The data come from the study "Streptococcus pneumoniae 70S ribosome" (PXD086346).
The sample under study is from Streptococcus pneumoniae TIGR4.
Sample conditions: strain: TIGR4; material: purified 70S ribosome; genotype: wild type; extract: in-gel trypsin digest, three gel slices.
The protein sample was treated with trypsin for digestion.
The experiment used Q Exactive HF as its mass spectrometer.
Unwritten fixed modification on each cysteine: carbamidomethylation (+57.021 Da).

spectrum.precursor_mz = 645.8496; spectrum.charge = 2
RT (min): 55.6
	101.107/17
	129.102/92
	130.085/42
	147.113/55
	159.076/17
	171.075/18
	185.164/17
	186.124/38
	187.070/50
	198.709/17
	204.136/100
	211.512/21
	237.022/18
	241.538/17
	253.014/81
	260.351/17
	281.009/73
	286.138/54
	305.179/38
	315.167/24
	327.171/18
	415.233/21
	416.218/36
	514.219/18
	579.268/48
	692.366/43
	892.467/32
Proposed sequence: GEVISIIGSSGSGK 99%
Precursor mass error: +1.5 ppm
Share of listed intensity explained: 58%
Cleavages seen: 7 of 13
Order not fixed by the main ion series: G1-E2, S5-I6, G8-S12
Ion assignments: 147.113 (y1), 204.136 (y2), 579.268 (y7), 692.366 (y8), 892.467 (y10), 187.070 (b2), 286.138 (b3), 129.102 (y1-18), 130.085 (y1-17), 186.124 (y2-18), 159.076 (a2), 101.107 (Imm-K)